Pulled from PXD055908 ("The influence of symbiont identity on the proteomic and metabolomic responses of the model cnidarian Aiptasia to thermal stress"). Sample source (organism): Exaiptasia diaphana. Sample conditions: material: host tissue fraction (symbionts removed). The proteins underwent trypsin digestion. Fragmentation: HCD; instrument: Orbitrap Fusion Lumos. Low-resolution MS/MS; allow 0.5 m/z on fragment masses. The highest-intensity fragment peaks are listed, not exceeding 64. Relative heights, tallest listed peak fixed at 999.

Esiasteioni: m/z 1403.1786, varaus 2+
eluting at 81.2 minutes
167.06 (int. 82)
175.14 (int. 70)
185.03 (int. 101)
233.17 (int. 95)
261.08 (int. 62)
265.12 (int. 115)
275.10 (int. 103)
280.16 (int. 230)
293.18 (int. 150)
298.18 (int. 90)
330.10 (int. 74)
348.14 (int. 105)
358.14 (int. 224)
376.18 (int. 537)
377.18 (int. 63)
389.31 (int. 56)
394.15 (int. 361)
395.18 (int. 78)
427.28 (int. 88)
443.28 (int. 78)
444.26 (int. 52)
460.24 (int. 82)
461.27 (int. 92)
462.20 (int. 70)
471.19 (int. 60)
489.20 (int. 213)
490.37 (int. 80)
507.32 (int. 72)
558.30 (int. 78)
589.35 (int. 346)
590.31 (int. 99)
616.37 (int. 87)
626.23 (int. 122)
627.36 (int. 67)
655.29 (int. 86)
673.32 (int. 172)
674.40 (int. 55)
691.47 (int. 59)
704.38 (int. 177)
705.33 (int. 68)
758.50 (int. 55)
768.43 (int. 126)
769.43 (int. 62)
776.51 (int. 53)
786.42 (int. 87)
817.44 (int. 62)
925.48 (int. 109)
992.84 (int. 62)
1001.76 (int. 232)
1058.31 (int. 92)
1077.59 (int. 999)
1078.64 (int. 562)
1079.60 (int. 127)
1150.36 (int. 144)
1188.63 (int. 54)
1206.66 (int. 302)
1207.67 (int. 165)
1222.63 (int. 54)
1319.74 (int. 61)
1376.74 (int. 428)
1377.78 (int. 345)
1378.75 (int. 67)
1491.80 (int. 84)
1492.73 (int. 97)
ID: EYTLPSLPYSYDGLEPYIDEATLR, probability 99%
Mods: none
Elemental formula: C129H189N27O43
Theoretical neutral mass: 2804.3433 Da
Explained intensity: 72%
Bonds covered: 16 of 23
Protein match: Superoxide dismutase (A0A913WZA6)
Position in protein: 33-56
Species: Exaiptasia diaphana
Neutral mass: 2804.343 Da
Stretches of unproven order: E1-Y2, P5-S6, P8-Y11, P16-Y17, T22-L23
Assignments:
175.14 y1
265.12 a2
275.10 b2-H2O
293.18 b2
376.18 b3-H2O
389.31 y3
394.15 b3
395.18 b3 M+1
443.28 y4-NH3
460.24 y4
489.20 b4-H2O
490.37 b4-H2O M+1
507.32 b4
589.35 y5
590.31 y5 M+1
673.32 b6-H2O
674.40 b6-H2O M+1
691.47 b6
704.38 y6
705.33 y6 M+1
776.51 a7
786.42 b7-H2O
817.44 y7
1001.76 y17++
1058.31 y18++
1077.59 y9
1078.64 y9 M+1
1150.36 y20++
1188.63 y10-H2O
1206.66 y10
1207.67 y10 M+1
1319.74 y11
1376.74 y12
1377.78 y12 M+1
1491.80 y13
1492.73 y13 M+1